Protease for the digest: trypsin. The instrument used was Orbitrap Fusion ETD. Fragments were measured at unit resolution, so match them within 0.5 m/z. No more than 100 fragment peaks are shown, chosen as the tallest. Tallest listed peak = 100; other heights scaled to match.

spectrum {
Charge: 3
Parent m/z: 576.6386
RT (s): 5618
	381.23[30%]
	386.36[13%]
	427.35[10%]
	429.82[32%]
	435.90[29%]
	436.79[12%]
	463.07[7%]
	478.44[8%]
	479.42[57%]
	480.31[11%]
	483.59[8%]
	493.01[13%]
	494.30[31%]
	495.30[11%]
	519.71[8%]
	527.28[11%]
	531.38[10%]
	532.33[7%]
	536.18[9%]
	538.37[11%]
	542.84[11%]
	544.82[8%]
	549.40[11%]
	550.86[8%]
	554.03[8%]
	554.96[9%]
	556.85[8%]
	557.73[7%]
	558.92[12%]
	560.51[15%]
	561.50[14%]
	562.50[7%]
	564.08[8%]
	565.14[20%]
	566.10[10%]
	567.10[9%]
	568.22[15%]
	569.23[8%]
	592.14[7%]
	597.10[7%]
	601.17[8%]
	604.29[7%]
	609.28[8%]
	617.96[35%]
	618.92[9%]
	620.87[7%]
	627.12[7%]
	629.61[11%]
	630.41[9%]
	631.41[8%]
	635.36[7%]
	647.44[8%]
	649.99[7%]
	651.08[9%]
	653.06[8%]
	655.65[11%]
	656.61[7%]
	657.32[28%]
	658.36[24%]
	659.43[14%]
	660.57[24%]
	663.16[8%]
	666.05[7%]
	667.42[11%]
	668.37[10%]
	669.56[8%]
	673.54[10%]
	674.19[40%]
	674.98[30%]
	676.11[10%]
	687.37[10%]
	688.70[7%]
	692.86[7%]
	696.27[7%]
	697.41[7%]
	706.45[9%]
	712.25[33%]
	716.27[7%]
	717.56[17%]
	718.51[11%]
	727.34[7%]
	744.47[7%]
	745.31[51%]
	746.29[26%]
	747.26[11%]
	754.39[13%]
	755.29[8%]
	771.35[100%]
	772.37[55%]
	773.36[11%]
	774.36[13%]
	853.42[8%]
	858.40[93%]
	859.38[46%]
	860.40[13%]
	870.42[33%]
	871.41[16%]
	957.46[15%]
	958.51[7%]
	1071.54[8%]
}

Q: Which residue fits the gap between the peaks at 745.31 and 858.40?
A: The residue mass of leucine or isoleucine (L/I) is 113.08, which matches the gap of 113.09.

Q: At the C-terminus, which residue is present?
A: K, lysine.

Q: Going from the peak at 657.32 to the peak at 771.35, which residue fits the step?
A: Spacing 114.03 -> asparagine (N), residue mass 114.04.

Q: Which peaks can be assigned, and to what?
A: y3 at 381.23 | b8++ at 429.82 | y7++ at 435.90 | b9++ at 479.42 | y4 at 494.30 | y4 iso1 at 495.30 | b5 or b10-H2O++ at 527.28 | b10++ at 536.18 | b11++ at 617.96 | y11++ at 651.08 | y5 at 657.32 | b6 or b12++ at 674.19 | b7-H2O at 727.34 | b7 at 745.31 | b7 iso1 at 746.29 | y6-NH3 at 754.39 | y6-NH3 iso1 at 755.29 | y6 at 771.35 | y6 iso1 at 772.37 | b8 at 858.40 | b8 iso1 at 859.38 | y7 at 870.42 | y7 iso1 at 871.41 | b9 at 957.46 | b9 iso1 at 958.51 | b10 at 1071.54

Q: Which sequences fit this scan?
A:
1. DPNTVFALVNYISFK - firm

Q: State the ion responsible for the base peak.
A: That's y6 at m/z 771.35, in other words the last 6 residues (NYISFK), charge 1+.

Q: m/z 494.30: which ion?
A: The ion y4 accounts for m/z 494.30: the last 4 residues (ISFK), charge 1+.